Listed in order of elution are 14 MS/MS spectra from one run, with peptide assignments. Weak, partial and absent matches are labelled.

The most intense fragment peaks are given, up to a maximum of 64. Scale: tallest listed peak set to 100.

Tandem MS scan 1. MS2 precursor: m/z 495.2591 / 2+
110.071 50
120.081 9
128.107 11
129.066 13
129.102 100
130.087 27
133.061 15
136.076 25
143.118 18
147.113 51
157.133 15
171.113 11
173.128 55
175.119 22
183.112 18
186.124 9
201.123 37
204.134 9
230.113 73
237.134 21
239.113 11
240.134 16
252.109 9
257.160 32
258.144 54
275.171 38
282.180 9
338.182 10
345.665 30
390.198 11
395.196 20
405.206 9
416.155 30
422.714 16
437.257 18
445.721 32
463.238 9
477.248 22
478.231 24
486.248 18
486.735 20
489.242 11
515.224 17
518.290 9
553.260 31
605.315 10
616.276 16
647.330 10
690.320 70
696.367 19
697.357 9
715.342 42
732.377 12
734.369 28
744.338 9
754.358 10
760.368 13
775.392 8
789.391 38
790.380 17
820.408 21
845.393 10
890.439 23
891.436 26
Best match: VTVHYDQK [near certain, 99%]
Mods: none; Matched intensity: 63%
Annotated peaks:
| m/z | ion |
|---|---|
| 110.07 | imm. H |
| 129.10 | y1-H2O |
| 130.09 | y1-NH3 |
| 136.08 | imm. Y |
| 147.11 | y1 |
| 173.13 | a2 |
| 183.11 | b2-H2O |
| 201.12 | b2 |
| 237.13 | VH internal |
| 257.16 | y2-H2O |
| 258.14 | y2-NH3 |
| 275.17 | y2 |
| 282.18 | b3-H2O |
| 338.18 | TVH internal |
| 345.67 | y5^2 |
| 390.20 | y3 |
| 395.20 | y6^2 |
| 416.16 | HYD internal |
| 437.26 | b4 |
| 445.72 | y7^2 |
| 486.25 | precursor-H2O^2 |
| 515.22 | VHYD internal |
| 553.26 | y4 |
| 690.32 | y5 |
| 715.34 | b6 |
| 789.39 | y6 |
| 890.44 | y7 |
| 891.44 | y7 iso1 |

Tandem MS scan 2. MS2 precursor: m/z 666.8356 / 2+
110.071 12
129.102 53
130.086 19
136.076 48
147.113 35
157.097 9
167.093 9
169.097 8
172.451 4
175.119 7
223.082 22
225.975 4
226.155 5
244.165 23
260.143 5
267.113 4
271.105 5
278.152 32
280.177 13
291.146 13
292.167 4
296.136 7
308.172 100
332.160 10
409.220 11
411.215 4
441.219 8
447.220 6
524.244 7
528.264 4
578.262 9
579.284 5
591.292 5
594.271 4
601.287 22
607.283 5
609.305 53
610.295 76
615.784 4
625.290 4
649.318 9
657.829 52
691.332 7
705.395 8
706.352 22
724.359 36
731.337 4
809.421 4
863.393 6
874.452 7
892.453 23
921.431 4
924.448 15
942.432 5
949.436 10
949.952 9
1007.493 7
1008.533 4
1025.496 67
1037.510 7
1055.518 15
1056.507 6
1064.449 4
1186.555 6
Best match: IH(cam)TDTVPAYMK [likely, 75%]
Annotated peaks:
| m/z | ion |
|---|---|
| 110.07 | imm. H |
| 129.10 | y1-H2O |
| 130.09 | y1-NH3 |
| 136.08 | imm. Y |
| 147.11 | y1 |
| 169.10 | PA internal |
| 260.14 | y2-H2O |
| 278.15 | y2 |
| 280.18 | a2 |
| 296.14 | H(cam)T internal |
| 308.17 | b2 |
| 332.16 | PAY internal |
| 409.22 | b3 |
| 411.22 | b7^2 |
| 441.22 | y3 |
| 524.24 | b4 |
| 528.26 | b9^2 |
| 601.29 | y10-H2O^2 |
| 607.28 | b5-H2O |
| 609.31 | y5 |
| 610.30 | y10^2 |
| 625.29 | b5 |
| 657.83 | precursor-H2O^2 |
| 706.35 | b6-H2O |
| 724.36 | b6 |
| 809.42 | y7 |
| 874.45 | b8-H2O |
| 892.45 | b8 |
| 924.45 | y8 |
| 1007.49 | y9-H2O |
| 1025.50 | y9 |
| 1037.51 | b9-H2O |
| 1055.52 | b9 |
| 1186.56 | b10 |

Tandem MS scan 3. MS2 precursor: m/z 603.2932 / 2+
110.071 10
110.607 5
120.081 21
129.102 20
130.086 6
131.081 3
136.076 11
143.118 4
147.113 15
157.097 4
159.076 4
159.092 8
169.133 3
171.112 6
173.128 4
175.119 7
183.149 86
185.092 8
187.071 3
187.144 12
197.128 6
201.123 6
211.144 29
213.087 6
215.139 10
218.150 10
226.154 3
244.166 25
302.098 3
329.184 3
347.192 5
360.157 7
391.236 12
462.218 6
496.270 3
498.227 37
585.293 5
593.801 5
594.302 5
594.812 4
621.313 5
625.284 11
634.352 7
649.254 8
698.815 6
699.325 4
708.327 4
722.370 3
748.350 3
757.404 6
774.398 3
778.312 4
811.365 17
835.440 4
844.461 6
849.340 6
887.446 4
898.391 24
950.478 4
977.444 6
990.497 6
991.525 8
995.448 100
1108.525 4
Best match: PLPSWYDEAK [near certain, 99%]
Mods: none; Matched intensity: 61%
Annotated peaks:
| m/z | ion |
|---|---|
| 129.10 | y1-H2O |
| 130.09 | y1-NH3 |
| 136.08 | imm. Y |
| 147.11 | y1 |
| 157.10 | PS-CO internal |
| 159.09 | imm. W |
| 183.15 | a2 |
| 185.09 | PS internal |
| 201.12 | y2-NH3 |
| 211.14 | b2 |
| 218.15 | y2 |
| 329.18 | y3-H2O |
| 347.19 | y3 |
| 462.22 | y4 |
| 498.23 | y8^2 |
| 625.28 | y5 |
| 811.37 | y6 |
| 898.39 | y7 |
| 977.44 | y8-H2O |
| 995.45 | y8 |
| 1108.53 | y9 |

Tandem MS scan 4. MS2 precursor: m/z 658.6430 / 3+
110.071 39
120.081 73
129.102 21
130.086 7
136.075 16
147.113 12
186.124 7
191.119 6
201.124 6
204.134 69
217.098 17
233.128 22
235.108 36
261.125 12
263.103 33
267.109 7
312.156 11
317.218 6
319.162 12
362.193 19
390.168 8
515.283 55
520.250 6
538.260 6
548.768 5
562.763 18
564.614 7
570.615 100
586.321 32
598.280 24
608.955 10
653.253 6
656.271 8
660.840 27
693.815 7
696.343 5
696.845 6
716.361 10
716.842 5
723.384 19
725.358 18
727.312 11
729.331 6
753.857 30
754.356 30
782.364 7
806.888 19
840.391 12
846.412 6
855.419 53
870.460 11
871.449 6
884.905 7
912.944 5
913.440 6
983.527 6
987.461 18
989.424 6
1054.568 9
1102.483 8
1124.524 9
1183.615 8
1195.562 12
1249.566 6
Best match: FDPYEHEALFHAPVDGK isolated at M+2 [very likely, 90%]
Mods: none; Matched intensity: 77%
Annotated peaks:
| m/z | ion |
|---|---|
| 110.07 | imm. H |
| 120.08 | imm. F |
| 129.10 | y1-H2O |
| 130.09 | y1-NH3 |
| 136.08 | imm. Y |
| 147.11 | y1 |
| 186.12 | y2-H2O |
| 204.13 | y2 |
| 233.13 | PY-CO internal |
| 235.11 | a2 |
| 261.13 | PY internal |
| 263.10 | b2 |
| 267.11 | EH internal |
| 312.16 | PVD internal |
| 319.16 | y3 |
| 362.19 | y7^2 |
| 390.17 | PYE internal |
| 515.28 | y5 |
| 570.62 | y15^3 |
| 586.32 | y6 |
| 608.96 | y16^3 |
| 656.27 | PYEHE internal |
| 660.84 | y12^2 |
| 693.82 | b11^2 |
| 716.36 | y13-H2O^2 |
| 716.84 | y13-NH3^2 |
| 723.38 | y7 |
| 725.36 | y13^2 |
| 729.33 | b12^2 |
| 806.89 | y14^2 |
| 846.41 | y15-H2O^2 |
| 855.42 | y15^2 |
| 870.46 | y8 |
| 884.91 | b15^2 |
| 912.94 | y16^2 |
| 913.44 | y16^2 iso1 |
| 983.53 | y9 |
| 1054.57 | y10 |
| 1102.48 | b9 |
| 1183.62 | y11 |
| 1249.57 | b10 |

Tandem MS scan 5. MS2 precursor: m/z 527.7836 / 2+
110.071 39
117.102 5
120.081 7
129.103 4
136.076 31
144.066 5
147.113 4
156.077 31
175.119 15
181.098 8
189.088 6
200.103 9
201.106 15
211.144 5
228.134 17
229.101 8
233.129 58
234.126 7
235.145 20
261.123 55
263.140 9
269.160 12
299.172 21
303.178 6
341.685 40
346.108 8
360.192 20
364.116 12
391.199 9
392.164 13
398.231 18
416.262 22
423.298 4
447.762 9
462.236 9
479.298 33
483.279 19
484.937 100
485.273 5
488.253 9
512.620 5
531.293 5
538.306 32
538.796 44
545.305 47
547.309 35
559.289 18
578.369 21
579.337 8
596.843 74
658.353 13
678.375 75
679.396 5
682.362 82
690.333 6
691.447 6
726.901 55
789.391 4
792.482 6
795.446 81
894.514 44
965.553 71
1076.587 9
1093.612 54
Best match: DTM(ox)IVPLLH [likely, 75%]
Annotated peaks:
| m/z | ion |
|---|---|
| 110.07 | imm. H |
| 156.08 | y1 |
| 189.09 | a2 |
| 269.16 | y2 |
| 346.11 | b3-H2O |
| 364.12 | b3 |
| 479.30 | y4 |
| 578.37 | y5 |
| 691.45 | y6 |

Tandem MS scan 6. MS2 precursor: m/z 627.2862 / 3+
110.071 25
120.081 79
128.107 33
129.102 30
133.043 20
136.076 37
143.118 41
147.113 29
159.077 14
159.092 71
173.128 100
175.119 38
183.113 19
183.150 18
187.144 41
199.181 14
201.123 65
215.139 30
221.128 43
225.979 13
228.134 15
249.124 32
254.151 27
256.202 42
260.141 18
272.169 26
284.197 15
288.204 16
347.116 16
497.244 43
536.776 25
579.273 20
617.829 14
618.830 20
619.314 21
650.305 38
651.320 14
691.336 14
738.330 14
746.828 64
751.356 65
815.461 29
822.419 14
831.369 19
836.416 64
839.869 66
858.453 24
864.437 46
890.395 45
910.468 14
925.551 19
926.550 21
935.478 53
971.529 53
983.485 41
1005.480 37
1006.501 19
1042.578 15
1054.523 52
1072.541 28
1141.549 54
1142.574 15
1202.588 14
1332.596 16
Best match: VTWC(cam)MEHALTAC(cam)FPR isolated at M+1 [near certain, 99%]
Mods: carbamidomethylation on C4 and carbamidomethylation on C12; Matched intensity: 52%
Annotated peaks:
| m/z | ion |
|---|---|
| 110.07 | imm. H |
| 120.08 | imm. F |
| 133.04 | imm. C(cam) |
| 159.09 | imm. W |
| 173.13 | a2 |
| 175.12 | y1 |
| 183.11 | b2-H2O |
| 187.14 | LT-CO internal |
| 201.12 | b2 |
| 215.14 | LT internal |
| 272.17 | y2 |
| 347.12 | WC(cam) internal |
| 536.78 | y9^2 |
| 579.27 | y4 |
| 650.31 | y5 |
| 738.33 | y12-NH3^2 |
| 746.83 | y12^2 |
| 751.36 | y6 |
| 831.37 | y13-NH3^2 |
| 839.87 | y13^2 |
| 864.44 | y7 |
| 890.40 | y14^2 |
| 935.48 | y8 |
| 1054.52 | y9-H2O |
| 1072.54 | y9 |
| 1332.60 | y11 |

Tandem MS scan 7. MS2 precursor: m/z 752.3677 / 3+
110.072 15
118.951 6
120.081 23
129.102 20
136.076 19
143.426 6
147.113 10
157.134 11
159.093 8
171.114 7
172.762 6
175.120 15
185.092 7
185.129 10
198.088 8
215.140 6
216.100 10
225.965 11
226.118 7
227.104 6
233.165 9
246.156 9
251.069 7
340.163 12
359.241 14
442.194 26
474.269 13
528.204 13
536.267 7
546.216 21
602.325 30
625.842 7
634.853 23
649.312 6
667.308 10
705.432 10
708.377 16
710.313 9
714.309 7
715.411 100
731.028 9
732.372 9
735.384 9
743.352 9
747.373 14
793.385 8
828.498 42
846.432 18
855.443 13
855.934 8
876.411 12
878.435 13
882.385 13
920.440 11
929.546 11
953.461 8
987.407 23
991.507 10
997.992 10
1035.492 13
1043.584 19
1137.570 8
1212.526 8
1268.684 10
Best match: AN(deam)GSSQPTQDPGANTILQDIAR [near certain, 98%]
Mods: deamidation on N2; Matched intensity: 56%
Annotated peaks:
| m/z | ion |
|---|---|
| 157.13 | IA-CO internal |
| 175.12 | y1 |
| 185.13 | IA internal |
| 215.14 | TI internal |
| 216.10 | a3 |
| 226.12 | QP internal |
| 246.16 | y2 |
| 340.16 | PGAN internal |
| 359.24 | y3 |
| 442.19 | PTQD internal |
| 474.27 | y4 |
| 528.20 | b6-H2O |
| 546.22 | b6 |
| 602.33 | y5 |
| 625.84 | y12-H2O^2 |
| 634.85 | y12^2 |
| 715.41 | y6 |
| 828.50 | y7 |
| 846.43 | y16-H2O^2 |
| 855.44 | y16^2 |
| 929.55 | y8 |
| 987.41 | b10 |
| 997.99 | y19-NH3^2 |
| 1043.58 | y9 |
| 1212.53 | b13 |
| 1268.68 | y12 |

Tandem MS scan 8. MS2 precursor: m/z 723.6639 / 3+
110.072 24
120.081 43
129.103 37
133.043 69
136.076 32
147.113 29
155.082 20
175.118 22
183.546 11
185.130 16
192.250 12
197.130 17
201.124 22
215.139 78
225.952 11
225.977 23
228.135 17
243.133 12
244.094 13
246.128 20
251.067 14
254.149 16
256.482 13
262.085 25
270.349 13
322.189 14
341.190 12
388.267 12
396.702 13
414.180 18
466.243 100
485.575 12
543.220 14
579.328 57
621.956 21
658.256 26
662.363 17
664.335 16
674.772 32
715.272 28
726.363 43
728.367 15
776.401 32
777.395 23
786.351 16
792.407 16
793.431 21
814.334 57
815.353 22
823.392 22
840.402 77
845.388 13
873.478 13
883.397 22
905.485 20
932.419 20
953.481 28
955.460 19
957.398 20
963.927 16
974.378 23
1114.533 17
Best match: EIPGVC(cam)EN(deam)GVC(cam)INM(ox)IGSFR [very likely, 90%]
Mods: carbamidomethylation on C6, deamidation on N8, carbamidomethylation on C11 and oxidation on M14; Matched intensity: 45%
Annotated peaks:
| m/z | ion |
|---|---|
| 120.08 | imm. F |
| 133.04 | imm. C(cam) |
| 175.12 | y1 |
| 215.14 | a2 |
| 243.13 | b2 |
| 254.15 | PGV internal |
| 322.19 | y2 |
| 414.18 | PGVC(cam) internal |
| 466.24 | y4 |
| 543.22 | PGVC(cam)E internal |
| 579.33 | y5 |
| 662.36 | y6-CH4SO |
| 726.36 | y6 |
| 776.40 | y7-CH4SO |
| 823.39 | y7-NH3 |
| 840.40 | y7 |
| 953.48 | y8 |
| 957.40 | b9 |
| 963.93 | y17^2 |

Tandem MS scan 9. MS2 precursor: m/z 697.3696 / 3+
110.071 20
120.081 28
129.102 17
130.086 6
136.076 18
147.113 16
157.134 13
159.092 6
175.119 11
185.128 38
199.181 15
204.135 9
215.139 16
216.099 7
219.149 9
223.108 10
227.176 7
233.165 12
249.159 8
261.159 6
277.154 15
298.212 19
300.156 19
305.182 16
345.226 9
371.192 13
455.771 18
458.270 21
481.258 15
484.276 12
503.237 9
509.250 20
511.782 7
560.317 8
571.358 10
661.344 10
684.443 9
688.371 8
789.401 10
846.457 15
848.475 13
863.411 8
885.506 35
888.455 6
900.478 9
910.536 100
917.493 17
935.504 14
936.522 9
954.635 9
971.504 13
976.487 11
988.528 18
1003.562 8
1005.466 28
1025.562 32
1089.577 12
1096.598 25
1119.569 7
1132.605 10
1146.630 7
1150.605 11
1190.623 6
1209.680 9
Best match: LLSLTNEEAMAANEELTIK [very likely, 90%]
Mods: none; Matched intensity: 14%
Annotated peaks:
| m/z | ion |
|---|---|
| 129.10 | y1-H2O |
| 130.09 | y1-NH3 |
| 147.11 | y1 |
| 199.18 | a2 |
| 227.18 | b2 |
| 846.46 | y7 |
| 917.49 | y8 |
| 971.50 | b9 |
| 988.53 | y9 |
| 1119.57 | y10 |

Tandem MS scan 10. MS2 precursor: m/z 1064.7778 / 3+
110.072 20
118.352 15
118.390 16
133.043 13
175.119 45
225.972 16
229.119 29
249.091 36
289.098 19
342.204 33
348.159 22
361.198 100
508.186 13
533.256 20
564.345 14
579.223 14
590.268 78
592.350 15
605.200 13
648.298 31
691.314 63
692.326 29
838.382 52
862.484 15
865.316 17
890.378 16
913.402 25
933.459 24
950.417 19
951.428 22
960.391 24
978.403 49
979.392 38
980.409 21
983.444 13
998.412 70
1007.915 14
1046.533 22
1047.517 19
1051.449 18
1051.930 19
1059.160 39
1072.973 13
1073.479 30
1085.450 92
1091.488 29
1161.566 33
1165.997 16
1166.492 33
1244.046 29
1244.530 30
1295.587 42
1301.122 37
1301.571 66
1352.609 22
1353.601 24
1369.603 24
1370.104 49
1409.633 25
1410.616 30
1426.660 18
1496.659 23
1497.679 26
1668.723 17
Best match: TM(ox)VC(cam)AGGDGIISGC(cam)Q(deam)GDSGGPLSC(cam)FTGGDWR [likely, 65%]; or TM(ox)VC(cam)AGGDGIISGC(cam)QGDSGGPLSC(cam)FTGGDWR isolated at M+1 [long shot, 20%]
Annotated peaks, assuming the first:
| m/z | ion |
|---|---|
| 133.04 | imm. C(cam) |
| 175.12 | y1 |
| 249.09 | b2 |
| 289.10 | C(cam)AG internal |
| 348.16 | b3 |
| 361.20 | y2 |
| 508.19 | b4 |
| 533.26 | y4 |
| 579.22 | b5 |
| 590.27 | y5 |
| 648.30 | y11^2 |
| 691.31 | y6 |
| 838.38 | y7 |
| 865.32 | b9 |
| 890.38 | y17-H2O^2 |
| 960.39 | b10-H2O |
| 978.40 | b10 |
| 979.39 | y18^2 |
| 980.41 | y8-H2O |
| 998.41 | y8 |
| 1007.92 | y19^2 |
| 1073.48 | b11-H2O |
| 1085.45 | y9 |
| 1091.49 | b11 |
| 1295.59 | y11 |
| 1352.61 | y12 |
| 1353.60 | y12 iso1 |
| 1409.63 | y13 |
| 1496.66 | y14 |
| 1668.72 | y16 |

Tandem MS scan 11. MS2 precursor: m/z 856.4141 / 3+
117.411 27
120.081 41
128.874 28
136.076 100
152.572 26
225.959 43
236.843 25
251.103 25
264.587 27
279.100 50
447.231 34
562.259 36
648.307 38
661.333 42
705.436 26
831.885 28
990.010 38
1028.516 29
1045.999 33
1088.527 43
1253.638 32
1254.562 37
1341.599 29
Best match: YDLGETLIAIHSPYWM(ox)VN(deam)NTGR [likely, 80%]
Annotated peaks:
| m/z | ion |
|---|---|
| 136.08 | imm. Y |
| 251.10 | a2 |
| 279.10 | b2 |
| 447.23 | y4 |
| 562.26 | y5 |
| 661.33 | y6 |
| 831.89 | y14^2 |
| 1088.53 | y19^2 |
| 1254.56 | y10 |
| 1341.60 | y11 |

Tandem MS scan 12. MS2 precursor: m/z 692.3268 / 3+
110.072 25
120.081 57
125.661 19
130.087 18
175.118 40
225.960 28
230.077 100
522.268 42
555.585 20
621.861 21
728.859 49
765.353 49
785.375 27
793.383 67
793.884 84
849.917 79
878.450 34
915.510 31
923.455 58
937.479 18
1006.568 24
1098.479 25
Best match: DNFLETVQEVLNEPSYR with a sodium ion in place of a proton (+21.982 Da) (unlocalised) [very likely, 90%]
Annotated peaks:
| m/z | ion |
|---|---|
| 120.08 | imm. F |
| 175.12 | y1 |
| 230.08 | b2 |
| 522.27 | y4 |
| 728.86 | y12^2 |
| 765.35 | y6 |
| 793.38 | y13^2 |
| 793.88 | y13^2 iso1 |
| 849.92 | y14^2 |
| 878.45 | y7 |
| 923.46 | y15^2 |
| 1098.48 | b9 |

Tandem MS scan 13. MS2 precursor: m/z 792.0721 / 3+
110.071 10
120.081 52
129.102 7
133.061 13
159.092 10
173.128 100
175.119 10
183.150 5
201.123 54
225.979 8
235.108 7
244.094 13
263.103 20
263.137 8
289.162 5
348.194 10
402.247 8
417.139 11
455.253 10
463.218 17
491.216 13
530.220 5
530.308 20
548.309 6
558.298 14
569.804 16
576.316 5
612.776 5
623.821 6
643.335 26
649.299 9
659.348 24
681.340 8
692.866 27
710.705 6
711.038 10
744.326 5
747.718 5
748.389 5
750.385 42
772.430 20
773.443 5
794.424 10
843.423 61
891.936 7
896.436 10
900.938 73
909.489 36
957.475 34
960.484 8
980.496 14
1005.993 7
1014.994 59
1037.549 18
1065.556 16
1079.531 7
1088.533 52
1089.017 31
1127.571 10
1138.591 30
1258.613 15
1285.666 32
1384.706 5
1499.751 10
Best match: DQPIKPLDHAMFWIEFVMR isolated at M+1 [near certain, 98%]
Mods: none; Matched intensity: 18%
Annotated peaks:
| m/z | ion |
|---|---|
| 110.07 | imm. H |
| 120.08 | imm. F |
| 159.09 | imm. W |
| 175.12 | y1 |
| 244.09 | b2 |
| 558.30 | b10^2 |
| 623.82 | b11^2 |
| 681.34 | y5 |
| 710.71 | y17^3 |
| 711.04 | y17^3 iso1 |
| 794.42 | y6 |
| 896.44 | y14^2 |
| 960.48 | y15^2 |
| 980.50 | y7 |
| 1065.56 | y17^2 |
| 1127.57 | y8 |
| 1258.61 | y9 |

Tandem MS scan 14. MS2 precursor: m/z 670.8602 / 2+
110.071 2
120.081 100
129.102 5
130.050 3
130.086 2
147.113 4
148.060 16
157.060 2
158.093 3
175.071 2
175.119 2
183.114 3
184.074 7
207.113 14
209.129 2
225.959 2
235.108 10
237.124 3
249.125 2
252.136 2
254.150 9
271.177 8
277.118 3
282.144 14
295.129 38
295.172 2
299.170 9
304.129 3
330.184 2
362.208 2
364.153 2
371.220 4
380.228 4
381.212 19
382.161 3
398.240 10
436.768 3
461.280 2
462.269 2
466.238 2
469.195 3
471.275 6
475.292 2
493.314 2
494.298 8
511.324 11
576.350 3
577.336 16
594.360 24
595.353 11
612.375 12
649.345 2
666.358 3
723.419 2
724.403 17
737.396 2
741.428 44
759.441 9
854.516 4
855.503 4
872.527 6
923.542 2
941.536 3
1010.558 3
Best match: (cam)-QIVLTFLSSFE [toss-up, 45%]
Annotated peaks:
| m/z | ion |
|---|---|
| 120.08 | imm. F |
| 130.05 | y1-H2O |
| 148.06 | y1 |
| 157.06 | SS-H2O internal |
| 158.09 | a1 |
| 175.07 | SS internal |
| 207.11 | SF-CO internal |
| 235.11 | SF internal |
| 249.13 | TF internal |
| 271.18 | a2 |
| 277.12 | y2-H2O |
| 282.14 | b2-NH3 |
| 295.13 | y2 |
| 299.17 | b2 |
| 362.21 | LTF internal |
| 364.15 | y3-H2O |
| 380.23 | b3-H2O |
| 381.21 | b3-NH3 |
| 382.16 | y3 |
| 398.24 | b3 |
| 461.28 | VLTF internal |
| 469.20 | y4 |
| 475.29 | LTFL internal |
| 493.31 | b4-H2O |
| 494.30 | b4-NH3 |
| 511.32 | b4 |
| 594.36 | b5-H2O |
| 595.35 | b5-NH3 |
| 612.38 | b5 |
| 741.43 | b6-H2O |
| 759.44 | b6 |
| 854.52 | b7-H2O |
| 855.50 | b7-NH3 |
| 872.53 | b7 |
| 941.54 | b8-H2O |

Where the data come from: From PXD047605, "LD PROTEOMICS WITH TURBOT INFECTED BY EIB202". The origin of the sample is Scophthalmus maximus. Liver homogenised in sucrose buffer, lipid droplets purified by ultracentrifugation and washing, proteins extracted; 4D label-free LC-MS/MS on Q Exactive HF. Conditions of this sample: material: liver lipid droplets; time: 48 hours post-injection; treatment: PBS injection (control). Peptides were produced with trypsin as the protease. Instrument: Q Exactive HF; fragmentation: HCD.